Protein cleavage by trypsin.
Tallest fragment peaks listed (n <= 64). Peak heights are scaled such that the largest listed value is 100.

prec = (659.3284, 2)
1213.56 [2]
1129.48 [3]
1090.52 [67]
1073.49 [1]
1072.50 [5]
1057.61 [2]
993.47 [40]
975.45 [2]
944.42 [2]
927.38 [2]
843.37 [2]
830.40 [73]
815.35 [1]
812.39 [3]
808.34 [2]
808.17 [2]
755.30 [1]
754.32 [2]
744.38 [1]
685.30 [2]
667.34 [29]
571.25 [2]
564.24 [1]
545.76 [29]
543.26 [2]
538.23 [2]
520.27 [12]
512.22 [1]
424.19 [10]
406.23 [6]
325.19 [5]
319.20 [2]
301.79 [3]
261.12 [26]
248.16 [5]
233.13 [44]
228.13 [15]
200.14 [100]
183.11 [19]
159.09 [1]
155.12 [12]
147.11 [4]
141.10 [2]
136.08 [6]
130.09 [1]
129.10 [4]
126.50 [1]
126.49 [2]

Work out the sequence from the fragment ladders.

The neutral mass is 1316.642 Da for the 2+ precursor at m/z 659.3284.

y series, C-terminal residue first, counted from water plus a proton (19.018):
y1 147.11: +128.09 = K
y2 248.16: +101.05 = T
y3 319.20: +71.04 = A
y4 406.23: +87.03 = S
y5 520.27: +114.04 = N
y6 667.34: +147.07 = F
y7 830.40: +163.06 = Y
y8 993.47: +163.07 = Y
y9 1090.52: +97.05 = P
Subtracting the last y ion from MH+: 227.13 = a gap (could be A + R, or L/I + N, or Q + V, in either order)

The b series goes from the N-terminus, and its starting value is a proton (1.007):
b2 228.13: +227.12 = a gap (could be A + R, or L/I + N, or Q + V, in either order)
b3 325.19: +97.06 = P

The steps fix <227.12>PYYFNSATK, where a mass stands for residues that they leave open.

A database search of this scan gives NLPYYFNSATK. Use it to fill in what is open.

227.12 Da is NL, whose residues add up to 227.127.
Total: 1316.640 Da calculated, 1316.642 Da from the precursor.

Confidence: secure, 99%
Labelled peaks: {"147.11": "y1", "248.16": "y2", "319.20": "y3", "406.23": "y4", "520.27": "y5", "667.34": "y6", "830.40": "y7", "993.47": "y8", "1090.52": "y9", "545.76": "y9²⁺", "228.13": "b2", "325.19": "b3", "129.10": "y1-H2O", "130.09": "y1-NH3", "812.39": "y7-H2O", "975.45": "y8-H2O", "1072.50": "y9-H2O", "1073.49": "y9-NH3", "200.14": "a2", "233.13": "internal PY-CO", "261.12": "internal PY", "424.19": "internal PYY", "571.25": "internal PYYF", "685.30": "internal PYYFN", "136.08": "imm. Y"}